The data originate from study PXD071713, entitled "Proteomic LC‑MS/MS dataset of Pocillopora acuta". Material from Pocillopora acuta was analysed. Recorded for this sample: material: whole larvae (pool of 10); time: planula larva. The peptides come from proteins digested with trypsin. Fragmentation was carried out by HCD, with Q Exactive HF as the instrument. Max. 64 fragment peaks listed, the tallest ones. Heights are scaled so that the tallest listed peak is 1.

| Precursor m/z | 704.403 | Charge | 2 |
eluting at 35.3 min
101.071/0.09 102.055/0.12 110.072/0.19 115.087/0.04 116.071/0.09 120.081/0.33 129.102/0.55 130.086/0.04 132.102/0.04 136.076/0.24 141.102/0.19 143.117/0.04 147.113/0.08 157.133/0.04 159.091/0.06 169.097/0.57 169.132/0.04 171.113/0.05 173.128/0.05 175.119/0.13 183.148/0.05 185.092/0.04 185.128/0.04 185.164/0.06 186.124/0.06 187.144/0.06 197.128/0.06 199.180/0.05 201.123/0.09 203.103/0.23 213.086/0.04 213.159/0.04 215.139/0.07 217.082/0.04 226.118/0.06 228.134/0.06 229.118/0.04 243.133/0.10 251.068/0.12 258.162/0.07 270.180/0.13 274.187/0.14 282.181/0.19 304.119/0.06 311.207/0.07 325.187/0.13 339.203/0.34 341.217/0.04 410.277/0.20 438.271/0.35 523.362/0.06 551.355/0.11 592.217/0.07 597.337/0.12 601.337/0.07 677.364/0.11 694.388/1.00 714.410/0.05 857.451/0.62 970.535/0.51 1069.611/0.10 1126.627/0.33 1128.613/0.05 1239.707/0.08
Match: PAIGVIYPPPEVR
Certainty: very strong, 99%
Modifications: none
Calculated monoisotopic mass: 1406.7922 Da
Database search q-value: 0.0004
Measured neutral mass: 1406.791 Da
Residues the ladder does not order: P1-A2, P9-E11
Fragment assignments: 694.388 = y6, 857.451 = y7, 169.097 = b2, 970.535 = y8, 438.271 = b5, 339.203 = b4, 1126.627 = y10, 136.076 = immonium Y, 410.277 = a5, 141.102 = a2, 282.181 = b3, 274.187 = y2, 175.119 = y1, 270.180 = internal IGV, 102.055 = immonium E, 597.337 = y5, 677.364 = y6-17, 551.355 = b6, 1069.611 = y9, 201.123 = internal EV-28, 1239.707 = y11, 311.207 = a4, 185.164 = internal VI-28, 523.362 = a6, 171.113 = internal IG, 143.117 = internal IG-28, 157.133 = internal AI-28, 229.118 = internal EV, 213.159 = internal VI, 185.128 = internal AI, 341.217 = internal AIGV